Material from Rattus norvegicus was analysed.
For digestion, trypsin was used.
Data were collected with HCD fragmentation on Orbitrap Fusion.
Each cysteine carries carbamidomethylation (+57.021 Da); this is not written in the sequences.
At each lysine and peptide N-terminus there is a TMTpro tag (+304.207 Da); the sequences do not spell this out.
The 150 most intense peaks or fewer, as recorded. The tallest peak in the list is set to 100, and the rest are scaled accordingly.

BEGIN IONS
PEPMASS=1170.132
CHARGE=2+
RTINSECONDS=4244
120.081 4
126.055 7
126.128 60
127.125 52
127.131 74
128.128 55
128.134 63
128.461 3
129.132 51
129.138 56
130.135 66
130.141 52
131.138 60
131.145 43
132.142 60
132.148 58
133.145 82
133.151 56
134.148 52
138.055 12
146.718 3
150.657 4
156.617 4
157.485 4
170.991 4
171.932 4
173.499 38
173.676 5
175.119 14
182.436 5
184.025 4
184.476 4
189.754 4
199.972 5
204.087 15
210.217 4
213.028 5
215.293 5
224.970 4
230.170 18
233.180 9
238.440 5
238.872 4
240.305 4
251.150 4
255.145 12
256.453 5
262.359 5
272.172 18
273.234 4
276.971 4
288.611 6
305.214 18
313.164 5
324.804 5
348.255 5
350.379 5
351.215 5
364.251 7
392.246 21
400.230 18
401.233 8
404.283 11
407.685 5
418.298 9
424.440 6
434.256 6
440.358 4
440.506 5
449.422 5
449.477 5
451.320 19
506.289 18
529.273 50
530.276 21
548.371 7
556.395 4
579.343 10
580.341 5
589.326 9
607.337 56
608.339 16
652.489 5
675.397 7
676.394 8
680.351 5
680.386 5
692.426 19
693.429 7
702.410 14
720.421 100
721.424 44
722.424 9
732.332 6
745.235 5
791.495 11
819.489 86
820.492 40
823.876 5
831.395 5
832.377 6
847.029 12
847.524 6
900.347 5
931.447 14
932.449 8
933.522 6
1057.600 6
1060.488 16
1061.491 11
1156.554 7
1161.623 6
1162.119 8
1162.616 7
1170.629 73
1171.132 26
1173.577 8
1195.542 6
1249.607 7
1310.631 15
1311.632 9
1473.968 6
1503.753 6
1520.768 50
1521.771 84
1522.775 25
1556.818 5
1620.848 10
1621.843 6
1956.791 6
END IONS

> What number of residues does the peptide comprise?
Length: 18 residues.

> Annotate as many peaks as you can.
175.119 = y1 | 272.172 = y2 | 400.230 = y3 | 529.273 = y4 | 832.377 = y7 | 931.447 = y8 | 1060.488 = y9 | 1173.577 = y10 | 1310.631 = y11 | 1520.768 = y13 | 392.246 = b1 | 506.289 = b2 | 607.337 = b3 | 720.421 = b4 | 819.489 = b5 | 255.145 = y2-NH3 | 1156.554 = y10-NH3 | 1503.753 = y13-NH3 | 589.326 = b3-H2O | 702.410 = b4-H2O | 364.251 = a1 | 579.343 = a3 | 692.426 = a4 | 791.495 = a5 | 1161.623 = p-NH3 2+ | 251.150 = internal IH | 305.214 = tag ion | 126.128 = reporter ion | 127.125 = reporter ion | 127.131 = reporter ion | 128.128 = reporter ion | 128.134 = reporter ion | 129.132 = reporter ion | 129.138 = reporter ion | 130.135 = reporter ion | 130.141 = reporter ion | 131.138 = reporter ion | 131.145 = reporter ion | 132.142 = reporter ion | 132.148 = reporter ion | 133.145 = reporter ion | 133.151 = reporter ion | 134.148 = reporter ion | 401.233 = y3 M+1 | 530.276 = y4 M+1 | 580.341 = a3 M+1 | 608.339 = b3 M+1 | 693.429 = a4 M+1 | 721.424 = b4 M+1 | 722.424 = b4 M+2 | 820.492 = b5 M+1 | 932.449 = y8 M+1 | 1061.491 = y9 M+1 | 1162.119 = p-NH3 2+ M+1 | 1162.616 = p-NH3 2+ M+2 | 1311.632 = y11 M+1 | 1521.771 = y13 M+1 | 1522.775 = y13 M+2

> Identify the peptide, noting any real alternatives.
SNTLVPIHIEVTSDEQPR
ID confidence: very high

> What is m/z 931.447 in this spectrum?
You are looking at y8 at m/z 931.447, which corresponds to the last 8 residues (VTSDEQPR), charge 1+.

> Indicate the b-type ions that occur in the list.
b1, b2, b3, b4 and b5.

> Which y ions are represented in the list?
y1, y2, y3, y4, y7, y8, y9, y10, y11 and y13.

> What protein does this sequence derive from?
Sorbin and SH3 domain-containing protein 2 (Sorbs2, O35413), residues 668 to 685.